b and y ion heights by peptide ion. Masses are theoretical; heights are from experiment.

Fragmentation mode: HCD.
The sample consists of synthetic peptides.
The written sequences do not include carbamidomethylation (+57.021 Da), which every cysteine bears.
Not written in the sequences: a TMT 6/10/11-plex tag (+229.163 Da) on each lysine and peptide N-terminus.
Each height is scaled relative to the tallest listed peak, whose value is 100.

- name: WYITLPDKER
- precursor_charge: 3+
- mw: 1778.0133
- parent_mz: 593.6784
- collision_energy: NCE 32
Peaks
mz:175.119 int:35 y1
mz:331.213 int:100 y3(2+)
mz:388.727 int:5 y4(2+)
mz:416.250 int:18 b1
mz:437.253 int:24 y5(2+)
mz:493.795 int:7 y6(2+)
mz:544.319 int:9 y7(2+)
mz:600.861 int:12 y8(2+)
mz:661.419 int:5 y3
mz:682.393 int:38 y9(2+)
mz:692.397 int:22 b3
mz:738.437 int:4 b8(2+)
mz:776.446 int:11 y4
mz:793.445 int:37 b4
mz:802.958 int:51 b9(2+)
mz:873.499 int:31 y5
mz:906.529 int:17 b5
mz:986.583 int:5 y6
mz:1087.631 int:9 y7
mz:1118.608 int:23 b7
mz:1200.715 int:3 y8
mz:1363.778 int:3 y9

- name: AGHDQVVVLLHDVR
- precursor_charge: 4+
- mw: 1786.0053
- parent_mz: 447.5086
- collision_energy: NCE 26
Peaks
mz:175.119 int:4 y1
mz:248.147 int:25 b3(2+)
mz:263.640 int:50 y4(2+)
mz:274.187 int:62 y2
mz:305.661 int:33 b4(2+)
mz:320.182 int:12 y5(2+)
mz:358.229 int:12 b2
mz:369.690 int:54 b5(2+)
mz:376.724 int:8 y6(2+)
mz:389.214 int:33 y3
mz:419.224 int:67 b6(2+)
mz:426.259 int:12 y7(2+)
mz:466.940 int:4 b11(3+)
mz:468.759 int:96 b7(2+)
mz:475.793 int:21 y8(2+)
mz:495.288 int:12 b3
mz:505.282 int:21 b12(3+)
mz:518.293 int:100 b8(2+)
mz:525.327 int:17 y9(2+)
mz:526.273 int:62 y4
mz:574.835 int:25 b9(2+)
mz:589.356 int:4 y10(2+)
mz:610.315 int:8 b4
mz:639.357 int:29 y5
mz:646.870 int:8 y11(2+)
mz:752.441 int:21 y6
mz:851.510 int:12 y7
mz:950.578 int:8 y8

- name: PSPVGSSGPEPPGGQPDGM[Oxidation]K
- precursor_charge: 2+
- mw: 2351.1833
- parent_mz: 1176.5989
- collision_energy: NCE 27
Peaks
mz:376.276 int:14 y1
mz:414.255 int:19 b2
mz:523.311 int:3 y2
mz:580.333 int:88 y3
mz:610.376 int:16 b4
mz:667.398 int:5 b5
mz:695.360 int:2 y4
mz:754.430 int:12 b6
mz:792.412 int:36 y5
mz:841.462 int:17 b7
mz:898.483 int:13 b8
mz:969.975 int:9 y18(2+)
mz:977.492 int:4 y7
mz:1034.514 int:3 y8
mz:1124.578 int:100 b10
mz:1131.567 int:8 y9
mz:1228.619 int:62 y10
mz:1432.727 int:2 b14
mz:1454.715 int:2 y12
mz:1511.736 int:4 y13
mz:1560.786 int:10 b15
mz:1772.865 int:11 b17

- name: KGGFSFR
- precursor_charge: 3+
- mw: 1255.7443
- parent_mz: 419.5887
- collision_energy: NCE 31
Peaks
mz:175.119 int:60 y1
mz:294.218 int:9 b1(2+)
mz:322.187 int:4 y2
mz:322.728 int:3 b2(2+)
mz:351.239 int:10 b3(2+)
mz:409.219 int:4 y3
mz:424.773 int:33 b4(2+)
mz:468.289 int:100 b5(2+)
mz:541.824 int:44 b6(2+)
mz:556.288 int:2 y4
mz:613.309 int:4 y5
mz:670.331 int:23 y6
mz:935.571 int:3 b5

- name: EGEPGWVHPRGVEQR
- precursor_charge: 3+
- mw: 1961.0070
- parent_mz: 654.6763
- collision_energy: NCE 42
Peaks
mz:175.119 int:67 y1
mz:303.178 int:100 y2
mz:359.213 int:26 b1
mz:416.234 int:18 b2
mz:421.236 int:17 y7(2+)
mz:432.220 int:4 y3
mz:489.765 int:8 y8(2+)
mz:531.289 int:5 y4
mz:539.299 int:18 y9(2+)
mz:545.277 int:85 b3
mz:561.282 int:4 b8(2+)
mz:588.310 int:27 y5
mz:632.339 int:4 y10(2+)
mz:642.330 int:7 b4
mz:660.850 int:2 y11(2+)
mz:699.351 int:60 b5
mz:709.376 int:39 y12(2+)
mz:802.408 int:12 y14(2+)
mz:830.426 int:9 b13(2+)
mz:841.464 int:7 y7
mz:885.430 int:48 b6
mz:984.499 int:24 b7
mz:1077.591 int:3 y9
mz:1121.558 int:3 b8

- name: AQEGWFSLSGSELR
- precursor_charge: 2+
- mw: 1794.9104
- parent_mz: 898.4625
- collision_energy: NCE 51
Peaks
mz:175.119 int:100 y1
mz:288.203 int:47 y2
mz:301.207 int:98 b1
mz:417.246 int:2 y3
mz:429.266 int:60 b2
mz:504.278 int:2 y4
mz:558.308 int:43 b3
mz:561.299 int:4 y5
mz:615.330 int:65 b4
mz:648.331 int:3 y6
mz:761.415 int:1 y7
mz:801.409 int:19 b5
mz:848.447 int:1 y8
mz:948.478 int:4 b6
mz:1035.510 int:2 b7

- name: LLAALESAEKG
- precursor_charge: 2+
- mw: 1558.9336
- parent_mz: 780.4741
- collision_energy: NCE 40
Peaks
mz:343.254 int:100 b1
mz:433.297 int:38 y2
mz:456.338 int:66 b2
mz:527.375 int:70 b3
mz:562.340 int:19 y3
mz:598.413 int:62 b4
mz:633.377 int:16 y4
mz:711.497 int:28 b5
mz:720.409 int:31 y5
mz:742.958 int:4 b10(2+)
mz:840.539 int:27 b6
mz:849.452 int:24 y6
mz:927.571 int:14 b7
mz:962.536 int:20 y7
mz:998.608 int:4 b8
mz:1033.573 int:18 y8
mz:1104.610 int:22 y9
mz:1127.651 int:7 b9
mz:1217.694 int:15 y10

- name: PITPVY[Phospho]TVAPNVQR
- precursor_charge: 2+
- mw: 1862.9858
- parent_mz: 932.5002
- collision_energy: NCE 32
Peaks
mz:175.119 int:35 y1
mz:303.178 int:9 y2
mz:402.246 int:6 y3
mz:440.307 int:76 b2
mz:541.355 int:100 b3
mz:613.342 int:48 y5
mz:662.326 int:4 y11(2+)
mz:684.379 int:17 y6
mz:737.476 int:7 b5
mz:783.447 int:4 y7
mz:884.495 int:10 y8
mz:980.506 int:7 b6
mz:1081.553 int:4 b7
mz:1127.525 int:7 y9
mz:1180.622 int:12 b8
mz:1251.659 int:27 b9
mz:1323.646 int:65 y11
mz:1424.693 int:27 y12
mz:1689.881 int:8 b13

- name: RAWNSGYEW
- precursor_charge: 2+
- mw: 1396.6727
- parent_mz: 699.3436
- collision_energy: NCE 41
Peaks
mz:205.097 int:64 y1
mz:379.219 int:34 b4(2+)
mz:386.271 int:41 b1
mz:422.735 int:27 b5(2+)
mz:451.246 int:83 b6(2+)
mz:457.308 int:18 b2
mz:532.777 int:22 b7(2+)
mz:597.299 int:7 b8(2+)
mz:643.388 int:21 b3
mz:757.431 int:28 b4
mz:844.463 int:26 b5
mz:901.484 int:100 b6
mz:1064.547 int:16 b7
mz:1193.590 int:9 b8